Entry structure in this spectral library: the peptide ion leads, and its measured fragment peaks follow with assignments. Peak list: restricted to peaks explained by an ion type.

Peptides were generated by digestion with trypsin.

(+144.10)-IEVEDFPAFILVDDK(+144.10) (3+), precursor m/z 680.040
86.096  49 <immonium L/I>
120.081  100 <immonium F>
141.102  6 <internal PA-28>
169.097  12 <internal PA>
185.165  5 <internal LV-28>
199.180  4 <internal IL-28>
213.160  2 <internal LV>
227.176  2 <internal IL>
230.199  1 <a1>
233.164  7 <internal FI-28>
258.196  2 <b1>
261.159  2 <internal FI>
291.217  59 <y1>
316.165  7 <internal FPA>
387.237  8 <b2>
388.235  2 <y2-18>
406.244  35 <y2>
486.305  13 <b3>
521.271  30 <y3>
615.349  10 <b4>
620.338  37 <y4>
712.361  1 <b5-18>
715.407  2 <y5-18>
730.375  48 <b5>
733.422  30 <y5>
846.500  6 <y6>
877.444  37 <b6>
1045.539  15 <b8>
How sure: very high

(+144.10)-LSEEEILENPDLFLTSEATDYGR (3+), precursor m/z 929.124
86.096  100 <immonium L/I>
87.055  5 <immonium N>
102.055  9 <immonium E>
120.081  40 <immonium F>
158.092  5 <y1-17>
175.119  9 <y1>
212.102  9 <internal NP>
213.087  71 <internal PD>
215.139  6 <internal LT>
226.084  5 <internal EN-18>
232.141  9 <y2>
243.134  6 <internal EI>
244.093  8 <internal EN>
288.118  5 <internal SEA>
326.170  32 <internal PDL>
327.131  10 <internal NPD>
357.175  6 <internal LEN>
395.204  52 <y3>
474.267  9 <b3>
510.230  6 <y4>
603.311  21 <b4>
611.272  8 <y5>
682.324  33 <y6>
732.352  88 <b5>
811.348  20 <y7>
845.438  69 <b6>
898.383  35 <y8>
958.514  30 <b7>
999.444  47 <y9>
1087.553  21 <b8>
1112.507  26 <y10>
1259.574  8 <y11>
How sure: very high